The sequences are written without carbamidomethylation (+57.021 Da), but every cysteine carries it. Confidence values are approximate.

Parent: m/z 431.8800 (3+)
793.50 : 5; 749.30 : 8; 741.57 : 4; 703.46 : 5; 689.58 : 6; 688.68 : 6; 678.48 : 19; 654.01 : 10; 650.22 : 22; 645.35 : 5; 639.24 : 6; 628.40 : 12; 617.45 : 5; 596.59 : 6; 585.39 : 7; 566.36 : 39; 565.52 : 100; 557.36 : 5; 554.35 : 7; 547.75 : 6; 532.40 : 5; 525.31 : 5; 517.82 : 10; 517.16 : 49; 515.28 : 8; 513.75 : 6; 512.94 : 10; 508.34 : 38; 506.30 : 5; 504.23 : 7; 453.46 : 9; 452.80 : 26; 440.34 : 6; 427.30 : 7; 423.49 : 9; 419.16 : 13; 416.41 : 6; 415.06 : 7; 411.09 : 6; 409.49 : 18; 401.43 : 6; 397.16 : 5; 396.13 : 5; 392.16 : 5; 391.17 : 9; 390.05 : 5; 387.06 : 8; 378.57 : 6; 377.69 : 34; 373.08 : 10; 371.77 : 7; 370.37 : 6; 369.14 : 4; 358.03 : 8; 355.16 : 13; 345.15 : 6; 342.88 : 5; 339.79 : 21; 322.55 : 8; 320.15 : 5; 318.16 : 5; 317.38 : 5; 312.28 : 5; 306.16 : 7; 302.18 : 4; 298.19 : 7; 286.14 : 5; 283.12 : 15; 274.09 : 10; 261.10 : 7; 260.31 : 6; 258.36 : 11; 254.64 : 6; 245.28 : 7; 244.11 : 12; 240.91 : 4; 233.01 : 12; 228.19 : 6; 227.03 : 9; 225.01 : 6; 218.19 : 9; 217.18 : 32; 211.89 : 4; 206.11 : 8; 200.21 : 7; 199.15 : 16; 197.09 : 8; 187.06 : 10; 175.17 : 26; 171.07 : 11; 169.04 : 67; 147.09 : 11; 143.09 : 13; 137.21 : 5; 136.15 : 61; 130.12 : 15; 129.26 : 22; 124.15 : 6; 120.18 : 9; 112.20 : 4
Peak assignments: 147.09 is y(1) +K; 260.31 is y(2) +L; 283.12 is y(5) 2+ +TGM[+15.9949]; 678.48 is y(6) +L; 339.79 is y(6) 2+; 517.82 is b(9) 2+; 129.26 is y(1)-H2O; 565.52 is y(5) or b(10)-H2O 2+
Ranking:
1) EELDELTGM[+15.9949]LK (likely)
Observed mass: 1292.618 Da

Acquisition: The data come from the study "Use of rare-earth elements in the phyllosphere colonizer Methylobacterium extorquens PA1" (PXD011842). Sample organism: Methylorubrum extorquens PA1. Sample conditions: strain: PA1; material: bacterial cells; setting: in planta (Arabidopsis thaliana phyllosphere). Protein digestion was performed with trypsin. Instrument: Orbitrap Fusion; fragmentation: HCD. Fragments were measured at unit resolution, so match them within 0.5 m/z.